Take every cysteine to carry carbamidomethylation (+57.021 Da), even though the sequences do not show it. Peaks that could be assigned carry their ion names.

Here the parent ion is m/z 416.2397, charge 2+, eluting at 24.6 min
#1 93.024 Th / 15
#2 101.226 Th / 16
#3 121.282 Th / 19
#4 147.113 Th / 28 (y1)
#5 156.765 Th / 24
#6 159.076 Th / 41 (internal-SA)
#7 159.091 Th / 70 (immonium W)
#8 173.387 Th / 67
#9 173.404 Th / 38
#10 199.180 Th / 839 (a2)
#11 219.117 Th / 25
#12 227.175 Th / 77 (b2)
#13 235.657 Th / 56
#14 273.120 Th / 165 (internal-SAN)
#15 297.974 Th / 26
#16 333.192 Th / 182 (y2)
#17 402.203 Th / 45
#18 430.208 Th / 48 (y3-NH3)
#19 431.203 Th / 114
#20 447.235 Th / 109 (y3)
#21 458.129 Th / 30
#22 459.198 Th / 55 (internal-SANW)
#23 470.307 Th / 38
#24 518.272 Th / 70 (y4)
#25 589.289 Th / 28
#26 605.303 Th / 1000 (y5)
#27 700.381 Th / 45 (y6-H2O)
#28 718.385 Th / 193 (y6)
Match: LISANWK [99%]
PTMs: none
Chemical formula: C39H62N10O10
Error: -0.2 ppm
Share of listed intensity explained: 84%
Bond coverage: 6 of 6
Source protein: Triosephosphate isomerase (tpiA, A0A0D8FUA2)
Protein positions: 21-27

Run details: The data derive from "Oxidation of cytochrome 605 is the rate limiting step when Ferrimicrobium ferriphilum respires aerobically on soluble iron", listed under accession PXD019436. The sample was prepared from Ferrimicrobium acidiphilum DSM 19497. Recorded for this sample: run type: fraction series; strain: DSM 19497; material: cells; fraction: basic reverse phase fraction 12. Proteins were digested with trypsin. Acquisition details: instrument Orbitrap Fusion, fragmentation HCD.